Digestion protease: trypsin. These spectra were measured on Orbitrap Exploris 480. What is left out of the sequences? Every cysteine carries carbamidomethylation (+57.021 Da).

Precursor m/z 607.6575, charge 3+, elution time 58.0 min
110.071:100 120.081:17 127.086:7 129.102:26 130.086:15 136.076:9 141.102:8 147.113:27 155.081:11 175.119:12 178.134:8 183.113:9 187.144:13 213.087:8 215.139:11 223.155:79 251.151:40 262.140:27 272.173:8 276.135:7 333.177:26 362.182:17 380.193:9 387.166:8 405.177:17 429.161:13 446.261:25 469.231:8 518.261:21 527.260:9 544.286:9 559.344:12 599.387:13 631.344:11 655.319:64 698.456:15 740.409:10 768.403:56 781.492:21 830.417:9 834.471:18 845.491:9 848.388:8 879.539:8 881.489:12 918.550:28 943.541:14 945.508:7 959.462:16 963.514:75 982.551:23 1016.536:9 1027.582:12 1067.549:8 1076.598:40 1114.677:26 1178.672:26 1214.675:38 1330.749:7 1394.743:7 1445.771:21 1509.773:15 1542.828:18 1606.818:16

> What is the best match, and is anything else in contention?
LTPDTDPVHM[+15.9949]VTIIPR, firm, 99%

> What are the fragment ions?
110.071: imm(H)
175.119: y1
187.144: a2
215.139: b2
272.173: y2
429.161: internal PDTD
599.387: y5
698.456: y6
781.492: y7-CH4SO
845.491: y7
918.550: y8-CH4SO
982.551: y8
1114.677: y10-CH4SO
1178.672: y10
1330.749: y12-CH4SO
1394.743: y12
1445.771: y13-CH4SO
1509.773: y13
1542.828: y14-CH4SO
1606.818: y14
Probably mixed in: HIEFQILADK (2+), giving y1 147.113, b2 251.151, y2 262.140, y3 333.177, b3 380.193, y4 446.261, b4 527.260, y5 559.344, b5 655.319, b6 768.403, y7 834.471, b7 881.489, y8 963.514, b9 1067.549, y9 1076.598